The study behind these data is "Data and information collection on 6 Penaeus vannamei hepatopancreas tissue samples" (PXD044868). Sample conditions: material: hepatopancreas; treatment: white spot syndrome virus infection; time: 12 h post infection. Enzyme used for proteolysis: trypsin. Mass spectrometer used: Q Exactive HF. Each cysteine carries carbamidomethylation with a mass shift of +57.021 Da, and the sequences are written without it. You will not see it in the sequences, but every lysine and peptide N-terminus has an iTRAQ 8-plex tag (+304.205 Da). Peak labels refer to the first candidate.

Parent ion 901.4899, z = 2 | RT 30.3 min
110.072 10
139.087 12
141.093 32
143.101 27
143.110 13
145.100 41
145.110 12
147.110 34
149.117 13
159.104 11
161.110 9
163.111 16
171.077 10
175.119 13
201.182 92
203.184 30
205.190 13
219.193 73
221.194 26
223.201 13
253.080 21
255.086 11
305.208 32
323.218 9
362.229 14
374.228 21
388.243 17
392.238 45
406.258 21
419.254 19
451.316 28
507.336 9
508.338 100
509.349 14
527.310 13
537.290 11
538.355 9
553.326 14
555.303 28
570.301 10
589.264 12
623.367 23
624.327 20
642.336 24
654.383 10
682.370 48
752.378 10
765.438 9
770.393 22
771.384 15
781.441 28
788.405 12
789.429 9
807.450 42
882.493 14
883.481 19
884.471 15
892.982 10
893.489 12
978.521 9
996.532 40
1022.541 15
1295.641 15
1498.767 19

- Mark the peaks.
  451.316: y1; 508.338: y2; 406.258: b1; 553.326: b2; 682.370: b3; 781.441: b4; 882.493: b5; 996.532: b6; 789.429: y5-NH3; 978.521: b6-H2O; 654.383: a3; 892.982: precursor-NH3 2+; 893.489: precursor-NH3 2+ isotope

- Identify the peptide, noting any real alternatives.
  TFEVTNPSNGK (prob. 0.99)